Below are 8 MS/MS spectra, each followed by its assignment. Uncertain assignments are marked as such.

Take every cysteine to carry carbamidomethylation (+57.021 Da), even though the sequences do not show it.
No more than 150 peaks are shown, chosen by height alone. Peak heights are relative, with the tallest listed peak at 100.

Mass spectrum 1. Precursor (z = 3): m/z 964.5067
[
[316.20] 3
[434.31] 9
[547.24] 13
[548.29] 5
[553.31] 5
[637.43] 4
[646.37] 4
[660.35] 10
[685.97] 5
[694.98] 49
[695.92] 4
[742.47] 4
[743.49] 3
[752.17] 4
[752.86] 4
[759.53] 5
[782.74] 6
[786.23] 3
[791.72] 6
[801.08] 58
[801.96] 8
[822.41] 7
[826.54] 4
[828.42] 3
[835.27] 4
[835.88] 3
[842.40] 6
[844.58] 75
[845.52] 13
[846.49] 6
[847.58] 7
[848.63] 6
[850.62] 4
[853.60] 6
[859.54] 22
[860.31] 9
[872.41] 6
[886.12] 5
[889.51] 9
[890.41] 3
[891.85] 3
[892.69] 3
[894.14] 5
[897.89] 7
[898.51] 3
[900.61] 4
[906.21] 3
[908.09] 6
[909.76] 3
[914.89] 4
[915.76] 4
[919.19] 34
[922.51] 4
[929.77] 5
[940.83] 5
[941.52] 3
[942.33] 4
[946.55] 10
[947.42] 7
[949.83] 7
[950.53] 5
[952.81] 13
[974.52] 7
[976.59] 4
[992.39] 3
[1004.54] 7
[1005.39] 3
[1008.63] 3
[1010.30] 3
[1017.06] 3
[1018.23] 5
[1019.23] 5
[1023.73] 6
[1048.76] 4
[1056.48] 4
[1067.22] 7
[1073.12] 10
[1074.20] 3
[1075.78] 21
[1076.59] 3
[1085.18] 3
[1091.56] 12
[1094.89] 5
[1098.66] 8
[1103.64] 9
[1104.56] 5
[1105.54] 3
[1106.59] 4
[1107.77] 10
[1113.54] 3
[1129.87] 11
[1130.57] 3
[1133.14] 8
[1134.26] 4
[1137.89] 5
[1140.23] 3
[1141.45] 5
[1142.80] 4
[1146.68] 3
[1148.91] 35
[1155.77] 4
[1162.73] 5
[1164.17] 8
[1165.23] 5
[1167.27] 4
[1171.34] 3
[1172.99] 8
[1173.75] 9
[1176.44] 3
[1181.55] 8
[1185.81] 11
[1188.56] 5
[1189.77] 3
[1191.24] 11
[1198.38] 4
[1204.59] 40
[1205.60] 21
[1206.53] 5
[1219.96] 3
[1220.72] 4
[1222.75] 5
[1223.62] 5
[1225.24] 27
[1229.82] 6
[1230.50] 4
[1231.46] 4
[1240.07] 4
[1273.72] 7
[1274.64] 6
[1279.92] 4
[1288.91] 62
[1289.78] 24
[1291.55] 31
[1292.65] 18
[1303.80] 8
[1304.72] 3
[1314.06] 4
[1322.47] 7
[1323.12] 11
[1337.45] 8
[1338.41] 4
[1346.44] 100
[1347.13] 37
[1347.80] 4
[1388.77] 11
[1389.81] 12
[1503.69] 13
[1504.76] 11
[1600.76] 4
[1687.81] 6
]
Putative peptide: no reliable match

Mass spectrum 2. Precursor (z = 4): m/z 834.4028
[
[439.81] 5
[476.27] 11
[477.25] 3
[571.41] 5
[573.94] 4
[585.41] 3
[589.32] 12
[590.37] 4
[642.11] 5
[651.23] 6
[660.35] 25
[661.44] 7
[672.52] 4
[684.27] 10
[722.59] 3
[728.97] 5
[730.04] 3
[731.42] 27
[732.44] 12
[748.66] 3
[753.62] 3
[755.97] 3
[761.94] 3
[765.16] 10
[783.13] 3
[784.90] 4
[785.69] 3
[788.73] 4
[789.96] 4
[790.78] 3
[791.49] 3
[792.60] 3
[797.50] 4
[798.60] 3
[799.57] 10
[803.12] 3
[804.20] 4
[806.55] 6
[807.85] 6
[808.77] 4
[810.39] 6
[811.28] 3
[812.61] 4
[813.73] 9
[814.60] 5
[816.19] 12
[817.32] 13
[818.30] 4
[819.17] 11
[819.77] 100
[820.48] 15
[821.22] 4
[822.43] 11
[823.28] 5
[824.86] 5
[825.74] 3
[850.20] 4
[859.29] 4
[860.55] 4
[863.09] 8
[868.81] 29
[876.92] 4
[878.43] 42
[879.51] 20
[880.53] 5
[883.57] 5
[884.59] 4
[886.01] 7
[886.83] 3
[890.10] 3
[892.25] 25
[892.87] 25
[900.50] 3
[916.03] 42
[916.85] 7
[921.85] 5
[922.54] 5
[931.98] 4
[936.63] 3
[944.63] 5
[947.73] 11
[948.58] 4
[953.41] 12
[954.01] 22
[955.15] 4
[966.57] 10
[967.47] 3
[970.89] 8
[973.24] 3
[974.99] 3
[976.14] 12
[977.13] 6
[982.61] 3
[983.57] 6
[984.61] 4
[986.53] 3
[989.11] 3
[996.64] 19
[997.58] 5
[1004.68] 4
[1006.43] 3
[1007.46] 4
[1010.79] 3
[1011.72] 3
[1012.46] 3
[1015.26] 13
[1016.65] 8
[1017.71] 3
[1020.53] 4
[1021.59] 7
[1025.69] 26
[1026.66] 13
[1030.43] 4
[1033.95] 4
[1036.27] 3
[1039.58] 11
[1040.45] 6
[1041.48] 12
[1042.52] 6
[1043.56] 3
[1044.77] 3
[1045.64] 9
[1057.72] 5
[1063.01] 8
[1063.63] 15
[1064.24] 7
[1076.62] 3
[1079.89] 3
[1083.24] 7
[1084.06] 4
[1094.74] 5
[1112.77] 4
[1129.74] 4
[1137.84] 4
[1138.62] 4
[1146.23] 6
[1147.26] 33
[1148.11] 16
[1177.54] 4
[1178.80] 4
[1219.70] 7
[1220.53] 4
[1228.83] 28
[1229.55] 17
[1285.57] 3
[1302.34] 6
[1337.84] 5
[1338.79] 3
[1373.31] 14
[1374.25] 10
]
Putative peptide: no reliable match

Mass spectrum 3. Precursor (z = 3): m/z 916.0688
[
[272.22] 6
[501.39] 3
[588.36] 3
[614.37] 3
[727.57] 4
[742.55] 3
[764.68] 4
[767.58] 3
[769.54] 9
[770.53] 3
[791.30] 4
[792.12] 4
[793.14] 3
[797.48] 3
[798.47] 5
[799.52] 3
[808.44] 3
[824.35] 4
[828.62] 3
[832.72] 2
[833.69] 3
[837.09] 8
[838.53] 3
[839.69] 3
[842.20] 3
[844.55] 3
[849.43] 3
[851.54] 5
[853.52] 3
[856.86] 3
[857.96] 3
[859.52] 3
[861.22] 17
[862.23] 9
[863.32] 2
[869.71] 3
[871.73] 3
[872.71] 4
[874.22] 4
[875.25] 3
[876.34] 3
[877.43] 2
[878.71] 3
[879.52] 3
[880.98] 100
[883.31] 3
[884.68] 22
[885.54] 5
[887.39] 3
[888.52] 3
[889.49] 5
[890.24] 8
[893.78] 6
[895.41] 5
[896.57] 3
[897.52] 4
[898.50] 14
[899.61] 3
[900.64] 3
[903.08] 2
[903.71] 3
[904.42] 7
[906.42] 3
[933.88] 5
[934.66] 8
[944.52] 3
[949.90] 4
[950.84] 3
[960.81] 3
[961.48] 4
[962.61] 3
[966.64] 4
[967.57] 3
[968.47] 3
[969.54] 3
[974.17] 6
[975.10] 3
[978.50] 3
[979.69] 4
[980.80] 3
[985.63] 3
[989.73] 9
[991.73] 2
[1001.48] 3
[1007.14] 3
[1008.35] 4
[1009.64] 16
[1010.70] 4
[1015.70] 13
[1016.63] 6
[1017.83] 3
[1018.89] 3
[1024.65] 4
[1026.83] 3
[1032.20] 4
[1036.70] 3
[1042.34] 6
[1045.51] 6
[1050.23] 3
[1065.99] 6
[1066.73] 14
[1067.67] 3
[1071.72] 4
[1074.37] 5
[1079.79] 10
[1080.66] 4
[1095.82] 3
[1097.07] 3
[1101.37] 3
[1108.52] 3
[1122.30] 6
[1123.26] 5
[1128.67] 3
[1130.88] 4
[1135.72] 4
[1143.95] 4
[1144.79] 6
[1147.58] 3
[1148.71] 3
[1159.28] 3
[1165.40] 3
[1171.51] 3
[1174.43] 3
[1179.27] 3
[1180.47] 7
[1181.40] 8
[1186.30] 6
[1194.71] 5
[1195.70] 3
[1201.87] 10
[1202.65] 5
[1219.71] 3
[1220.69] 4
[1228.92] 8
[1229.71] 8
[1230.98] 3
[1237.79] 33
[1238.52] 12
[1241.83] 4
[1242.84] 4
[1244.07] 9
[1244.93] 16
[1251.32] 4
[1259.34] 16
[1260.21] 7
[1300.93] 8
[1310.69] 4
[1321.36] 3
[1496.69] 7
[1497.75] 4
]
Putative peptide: no peptide assigned

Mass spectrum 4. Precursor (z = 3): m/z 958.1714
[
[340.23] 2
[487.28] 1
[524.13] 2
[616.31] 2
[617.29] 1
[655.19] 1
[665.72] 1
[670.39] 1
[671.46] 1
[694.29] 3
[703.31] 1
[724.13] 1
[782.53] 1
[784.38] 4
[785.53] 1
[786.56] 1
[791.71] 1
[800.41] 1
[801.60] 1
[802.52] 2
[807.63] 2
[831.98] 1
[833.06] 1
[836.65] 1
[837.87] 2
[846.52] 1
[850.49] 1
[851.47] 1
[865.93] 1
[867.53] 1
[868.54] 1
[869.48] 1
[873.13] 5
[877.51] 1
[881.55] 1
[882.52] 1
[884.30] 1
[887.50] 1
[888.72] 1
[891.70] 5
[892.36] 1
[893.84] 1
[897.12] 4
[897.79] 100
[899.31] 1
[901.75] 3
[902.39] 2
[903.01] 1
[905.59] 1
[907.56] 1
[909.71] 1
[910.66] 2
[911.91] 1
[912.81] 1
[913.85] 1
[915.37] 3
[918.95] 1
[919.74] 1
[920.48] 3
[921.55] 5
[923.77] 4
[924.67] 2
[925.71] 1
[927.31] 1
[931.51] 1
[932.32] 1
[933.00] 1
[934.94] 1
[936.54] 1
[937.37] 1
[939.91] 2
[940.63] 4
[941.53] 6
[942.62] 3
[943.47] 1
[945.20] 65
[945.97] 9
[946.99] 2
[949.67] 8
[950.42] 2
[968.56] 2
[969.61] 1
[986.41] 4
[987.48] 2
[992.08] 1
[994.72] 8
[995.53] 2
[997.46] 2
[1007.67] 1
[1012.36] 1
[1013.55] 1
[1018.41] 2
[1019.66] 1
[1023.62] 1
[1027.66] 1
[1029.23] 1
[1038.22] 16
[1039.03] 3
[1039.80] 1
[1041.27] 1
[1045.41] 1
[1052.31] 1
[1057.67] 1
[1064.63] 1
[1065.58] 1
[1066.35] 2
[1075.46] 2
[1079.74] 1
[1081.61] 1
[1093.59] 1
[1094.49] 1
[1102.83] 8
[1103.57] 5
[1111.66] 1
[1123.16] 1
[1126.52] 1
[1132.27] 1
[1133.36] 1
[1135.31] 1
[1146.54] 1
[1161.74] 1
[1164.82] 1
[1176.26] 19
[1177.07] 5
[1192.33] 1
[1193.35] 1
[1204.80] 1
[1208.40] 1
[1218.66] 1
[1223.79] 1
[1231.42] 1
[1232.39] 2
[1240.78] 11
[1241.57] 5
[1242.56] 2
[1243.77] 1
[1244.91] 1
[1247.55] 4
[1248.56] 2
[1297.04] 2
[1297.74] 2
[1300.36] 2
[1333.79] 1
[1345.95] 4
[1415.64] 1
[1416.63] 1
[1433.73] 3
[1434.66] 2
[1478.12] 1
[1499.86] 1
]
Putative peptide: LCGLPENTPPLAIGDNLNSLKDFFVK
Chance of being right: 30%
Runners-up: -
Peak annotations:
m/z 784.38: b7
m/z 785.53: b7+i
m/z 897.79: y16^2
m/z 945.20: b18^2
m/z 994.72: y18^2
m/z 1240.78: b23^2
m/z 1300.36: y24^2
m/z 1433.73: b14
m/z 1434.66: b14+i

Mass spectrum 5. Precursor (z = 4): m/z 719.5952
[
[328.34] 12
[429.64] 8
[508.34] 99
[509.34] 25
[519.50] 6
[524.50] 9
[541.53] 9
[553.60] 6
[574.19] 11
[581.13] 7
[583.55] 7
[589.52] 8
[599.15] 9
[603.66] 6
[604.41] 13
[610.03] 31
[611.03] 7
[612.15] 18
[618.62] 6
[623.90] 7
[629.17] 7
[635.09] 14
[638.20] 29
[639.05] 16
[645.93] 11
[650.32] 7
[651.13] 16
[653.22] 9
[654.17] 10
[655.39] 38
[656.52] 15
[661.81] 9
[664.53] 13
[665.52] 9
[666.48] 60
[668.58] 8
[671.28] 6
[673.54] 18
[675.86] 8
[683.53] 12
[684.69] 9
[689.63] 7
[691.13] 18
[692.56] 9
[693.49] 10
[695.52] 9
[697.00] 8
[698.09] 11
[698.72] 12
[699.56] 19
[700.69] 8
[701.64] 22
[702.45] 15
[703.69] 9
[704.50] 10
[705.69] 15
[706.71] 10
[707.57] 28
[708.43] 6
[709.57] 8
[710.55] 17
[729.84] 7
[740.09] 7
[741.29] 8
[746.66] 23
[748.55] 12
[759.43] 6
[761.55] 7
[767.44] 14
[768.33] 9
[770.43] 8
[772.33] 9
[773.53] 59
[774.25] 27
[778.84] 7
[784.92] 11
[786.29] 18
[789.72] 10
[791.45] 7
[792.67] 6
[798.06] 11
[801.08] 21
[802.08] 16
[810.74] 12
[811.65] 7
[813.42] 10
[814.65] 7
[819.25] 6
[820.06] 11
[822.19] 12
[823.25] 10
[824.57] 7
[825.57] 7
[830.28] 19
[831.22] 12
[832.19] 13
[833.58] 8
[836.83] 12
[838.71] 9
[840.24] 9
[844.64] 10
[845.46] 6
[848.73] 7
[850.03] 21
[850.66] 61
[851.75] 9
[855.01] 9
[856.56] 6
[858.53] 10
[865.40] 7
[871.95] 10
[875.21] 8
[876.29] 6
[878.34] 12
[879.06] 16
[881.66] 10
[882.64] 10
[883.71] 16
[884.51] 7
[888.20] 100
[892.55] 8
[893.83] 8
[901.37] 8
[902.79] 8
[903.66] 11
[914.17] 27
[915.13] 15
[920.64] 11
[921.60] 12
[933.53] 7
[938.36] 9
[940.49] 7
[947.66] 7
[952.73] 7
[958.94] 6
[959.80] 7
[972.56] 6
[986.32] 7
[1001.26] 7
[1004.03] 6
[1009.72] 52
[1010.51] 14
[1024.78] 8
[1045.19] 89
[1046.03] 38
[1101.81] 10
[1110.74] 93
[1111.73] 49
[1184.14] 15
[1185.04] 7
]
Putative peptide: unidentified

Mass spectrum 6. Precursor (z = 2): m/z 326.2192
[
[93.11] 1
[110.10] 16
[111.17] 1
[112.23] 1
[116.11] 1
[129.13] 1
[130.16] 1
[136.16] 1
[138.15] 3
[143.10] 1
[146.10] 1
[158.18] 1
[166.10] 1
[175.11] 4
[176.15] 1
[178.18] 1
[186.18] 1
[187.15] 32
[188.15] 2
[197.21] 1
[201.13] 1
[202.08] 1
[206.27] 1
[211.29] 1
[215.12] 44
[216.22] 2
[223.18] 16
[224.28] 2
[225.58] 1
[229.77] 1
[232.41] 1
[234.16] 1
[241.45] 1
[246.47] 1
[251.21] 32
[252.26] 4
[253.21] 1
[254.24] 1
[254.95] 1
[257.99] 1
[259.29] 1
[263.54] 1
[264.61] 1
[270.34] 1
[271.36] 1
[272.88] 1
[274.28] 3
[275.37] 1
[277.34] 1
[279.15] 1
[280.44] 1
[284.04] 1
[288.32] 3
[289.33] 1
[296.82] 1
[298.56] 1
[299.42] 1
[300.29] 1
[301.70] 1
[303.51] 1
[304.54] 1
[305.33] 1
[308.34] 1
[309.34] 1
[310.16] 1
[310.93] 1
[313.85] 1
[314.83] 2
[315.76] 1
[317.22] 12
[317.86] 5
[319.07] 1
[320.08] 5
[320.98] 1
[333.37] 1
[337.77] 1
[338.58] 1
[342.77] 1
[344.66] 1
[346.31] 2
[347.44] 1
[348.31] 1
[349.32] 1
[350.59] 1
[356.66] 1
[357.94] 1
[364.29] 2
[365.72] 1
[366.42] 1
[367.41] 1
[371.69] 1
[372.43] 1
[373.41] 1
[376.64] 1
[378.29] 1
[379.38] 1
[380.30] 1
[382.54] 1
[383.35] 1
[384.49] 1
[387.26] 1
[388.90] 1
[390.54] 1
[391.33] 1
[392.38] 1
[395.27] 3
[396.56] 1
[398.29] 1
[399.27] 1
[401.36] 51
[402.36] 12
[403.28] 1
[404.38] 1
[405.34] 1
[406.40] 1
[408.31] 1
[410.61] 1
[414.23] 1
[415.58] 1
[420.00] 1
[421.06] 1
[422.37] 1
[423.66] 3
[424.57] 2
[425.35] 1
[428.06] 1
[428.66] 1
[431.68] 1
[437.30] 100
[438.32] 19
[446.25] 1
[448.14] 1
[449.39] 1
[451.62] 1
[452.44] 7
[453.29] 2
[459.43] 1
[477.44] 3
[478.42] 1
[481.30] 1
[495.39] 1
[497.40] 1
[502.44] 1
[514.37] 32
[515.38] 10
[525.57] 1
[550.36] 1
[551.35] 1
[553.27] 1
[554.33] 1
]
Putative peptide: no reliable match

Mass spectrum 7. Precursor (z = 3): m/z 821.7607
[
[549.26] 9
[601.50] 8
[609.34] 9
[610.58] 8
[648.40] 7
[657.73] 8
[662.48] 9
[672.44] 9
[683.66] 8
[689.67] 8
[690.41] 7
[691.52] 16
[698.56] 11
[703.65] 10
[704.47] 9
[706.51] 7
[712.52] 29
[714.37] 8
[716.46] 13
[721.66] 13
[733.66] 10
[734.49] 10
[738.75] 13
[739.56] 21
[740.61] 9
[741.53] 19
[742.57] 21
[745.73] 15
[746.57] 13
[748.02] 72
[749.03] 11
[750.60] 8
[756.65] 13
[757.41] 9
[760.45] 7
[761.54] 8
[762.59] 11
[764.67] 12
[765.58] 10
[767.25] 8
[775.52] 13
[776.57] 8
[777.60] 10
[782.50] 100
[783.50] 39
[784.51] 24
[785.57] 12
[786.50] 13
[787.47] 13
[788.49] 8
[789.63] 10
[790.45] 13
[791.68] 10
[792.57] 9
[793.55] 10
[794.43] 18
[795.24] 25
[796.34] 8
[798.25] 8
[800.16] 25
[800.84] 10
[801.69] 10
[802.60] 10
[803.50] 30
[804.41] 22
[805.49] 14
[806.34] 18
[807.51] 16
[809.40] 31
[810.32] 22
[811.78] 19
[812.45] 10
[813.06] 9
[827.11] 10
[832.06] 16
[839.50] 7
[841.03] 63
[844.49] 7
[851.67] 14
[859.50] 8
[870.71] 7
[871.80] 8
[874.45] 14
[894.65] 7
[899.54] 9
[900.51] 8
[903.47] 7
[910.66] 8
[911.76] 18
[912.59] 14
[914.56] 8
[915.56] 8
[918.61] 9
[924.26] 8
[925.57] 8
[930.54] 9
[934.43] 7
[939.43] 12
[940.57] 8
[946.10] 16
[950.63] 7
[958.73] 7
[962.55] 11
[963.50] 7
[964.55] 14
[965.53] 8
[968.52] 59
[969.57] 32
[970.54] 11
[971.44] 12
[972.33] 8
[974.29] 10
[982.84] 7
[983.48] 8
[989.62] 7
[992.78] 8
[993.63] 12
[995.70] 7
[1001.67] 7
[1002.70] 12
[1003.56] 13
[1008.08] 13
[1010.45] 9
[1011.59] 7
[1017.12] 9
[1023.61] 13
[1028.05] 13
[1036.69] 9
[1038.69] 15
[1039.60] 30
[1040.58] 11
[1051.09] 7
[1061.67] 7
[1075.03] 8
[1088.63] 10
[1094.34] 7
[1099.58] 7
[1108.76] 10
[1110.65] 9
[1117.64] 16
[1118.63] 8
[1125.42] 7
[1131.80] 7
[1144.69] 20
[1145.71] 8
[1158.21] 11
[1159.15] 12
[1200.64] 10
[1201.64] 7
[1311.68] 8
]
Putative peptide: no peptide assigned

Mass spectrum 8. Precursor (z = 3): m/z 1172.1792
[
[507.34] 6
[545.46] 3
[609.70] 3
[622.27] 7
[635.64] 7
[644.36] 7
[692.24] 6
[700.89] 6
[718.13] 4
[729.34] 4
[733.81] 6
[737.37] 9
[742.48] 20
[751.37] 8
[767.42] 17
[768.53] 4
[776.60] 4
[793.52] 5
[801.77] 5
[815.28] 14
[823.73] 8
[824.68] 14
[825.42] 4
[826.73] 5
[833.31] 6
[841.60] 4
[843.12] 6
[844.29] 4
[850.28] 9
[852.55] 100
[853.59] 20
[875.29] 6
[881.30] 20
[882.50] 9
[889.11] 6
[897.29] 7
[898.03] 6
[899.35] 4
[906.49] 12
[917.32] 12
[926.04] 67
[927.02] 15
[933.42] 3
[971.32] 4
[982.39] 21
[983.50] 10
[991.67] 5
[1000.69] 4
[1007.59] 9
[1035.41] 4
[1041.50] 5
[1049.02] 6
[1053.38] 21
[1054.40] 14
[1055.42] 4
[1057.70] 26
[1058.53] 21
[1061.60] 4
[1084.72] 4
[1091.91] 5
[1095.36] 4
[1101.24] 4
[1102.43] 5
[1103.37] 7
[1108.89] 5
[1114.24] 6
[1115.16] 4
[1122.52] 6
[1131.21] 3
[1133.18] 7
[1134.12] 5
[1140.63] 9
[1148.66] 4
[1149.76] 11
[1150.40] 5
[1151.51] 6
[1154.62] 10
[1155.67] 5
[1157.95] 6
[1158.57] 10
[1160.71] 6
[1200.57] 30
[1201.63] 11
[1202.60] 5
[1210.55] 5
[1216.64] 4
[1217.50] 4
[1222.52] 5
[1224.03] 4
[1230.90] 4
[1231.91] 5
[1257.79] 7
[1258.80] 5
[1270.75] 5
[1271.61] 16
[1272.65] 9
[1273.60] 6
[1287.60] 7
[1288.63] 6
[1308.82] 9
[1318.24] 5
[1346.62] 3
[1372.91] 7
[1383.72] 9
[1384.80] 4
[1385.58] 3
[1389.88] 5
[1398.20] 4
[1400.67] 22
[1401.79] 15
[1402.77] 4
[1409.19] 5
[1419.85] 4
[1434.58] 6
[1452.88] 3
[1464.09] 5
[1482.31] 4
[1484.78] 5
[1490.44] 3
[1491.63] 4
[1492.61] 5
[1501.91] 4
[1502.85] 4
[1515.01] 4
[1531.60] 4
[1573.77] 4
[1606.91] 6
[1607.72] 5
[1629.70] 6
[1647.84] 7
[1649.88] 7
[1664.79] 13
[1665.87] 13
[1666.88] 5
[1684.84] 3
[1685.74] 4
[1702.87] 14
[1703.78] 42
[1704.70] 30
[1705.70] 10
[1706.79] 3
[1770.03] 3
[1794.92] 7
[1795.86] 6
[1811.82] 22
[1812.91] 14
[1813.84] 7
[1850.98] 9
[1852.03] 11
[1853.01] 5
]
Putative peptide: unknown

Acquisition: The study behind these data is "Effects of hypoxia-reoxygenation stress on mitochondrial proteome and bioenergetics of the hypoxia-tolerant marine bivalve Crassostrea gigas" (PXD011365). Species sampled: Magallana gigas. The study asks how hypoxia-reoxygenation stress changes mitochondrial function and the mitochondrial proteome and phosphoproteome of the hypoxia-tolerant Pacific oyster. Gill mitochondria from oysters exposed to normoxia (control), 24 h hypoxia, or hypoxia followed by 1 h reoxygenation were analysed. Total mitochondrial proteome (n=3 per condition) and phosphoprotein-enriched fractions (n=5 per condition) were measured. The proteins were cleaved with trypsin. Fragment masses are of low resolution, good to about 0.5 m/z.